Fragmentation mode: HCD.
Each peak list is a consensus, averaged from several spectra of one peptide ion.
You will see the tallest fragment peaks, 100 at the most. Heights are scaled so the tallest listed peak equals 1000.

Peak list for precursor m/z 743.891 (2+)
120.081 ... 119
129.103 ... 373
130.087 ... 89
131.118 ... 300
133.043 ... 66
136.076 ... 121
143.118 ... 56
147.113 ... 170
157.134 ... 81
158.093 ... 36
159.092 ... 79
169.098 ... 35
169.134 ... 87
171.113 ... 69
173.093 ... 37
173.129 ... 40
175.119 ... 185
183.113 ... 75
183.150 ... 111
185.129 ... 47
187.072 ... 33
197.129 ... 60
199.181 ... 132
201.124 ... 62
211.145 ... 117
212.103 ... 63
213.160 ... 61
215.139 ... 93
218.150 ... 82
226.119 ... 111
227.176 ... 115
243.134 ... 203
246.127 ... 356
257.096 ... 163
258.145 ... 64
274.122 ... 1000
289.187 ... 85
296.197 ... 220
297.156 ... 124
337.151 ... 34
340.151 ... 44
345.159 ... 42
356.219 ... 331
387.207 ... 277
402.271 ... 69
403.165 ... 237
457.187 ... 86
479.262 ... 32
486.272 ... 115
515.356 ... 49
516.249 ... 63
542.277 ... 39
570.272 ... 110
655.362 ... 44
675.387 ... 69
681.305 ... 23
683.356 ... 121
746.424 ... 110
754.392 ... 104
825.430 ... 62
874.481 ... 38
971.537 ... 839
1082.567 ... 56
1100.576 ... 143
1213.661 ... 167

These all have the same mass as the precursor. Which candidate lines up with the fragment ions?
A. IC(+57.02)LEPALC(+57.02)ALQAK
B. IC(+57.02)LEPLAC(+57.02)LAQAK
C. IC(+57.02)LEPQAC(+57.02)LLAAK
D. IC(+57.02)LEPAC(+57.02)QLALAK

Which one? C, IC(+57.02)LEPQAC(+57.02)LLAAK. Matched b and y ions per candidate: 10 for A, 10 for B, 15 for C and 12 for D.

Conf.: 0.99
Marked peaks: b2 = 274.122, y9 = 971.537, y1-H2O = 129.103, a2 = 246.127, b3 = 387.207, internal C(+57.02)LE = 403.165, internal LE = 243.134, y1 = 147.113, y11 = 1213.661, y10 = 1100.576, internal LL-CO = 199.181, internal PQA = 297.156, internal PQAC(+57.02)LL = 683.356, y9^2 = 486.272, internal LL = 227.176, internal PQ = 226.119, internal PQAC(+57.02)L = 570.272, y7 = 746.424, internal LE-CO = 215.139, y1-NH3 = 130.087, internal PQAC(+57.02) = 457.187, y3 = 289.187, y2 = 218.150, internal LA-CO = 157.134, y6 = 675.387, y4 = 402.271, C(cam) immonium = 133.043, b4 = 516.249, y2-NH3 = 201.124, y10-H2O = 1082.567, y5 = 515.356, internal LA = 185.129, internal AC(+57.02)L = 345.159, y10-NH3^2 = 542.277, y8 = 874.481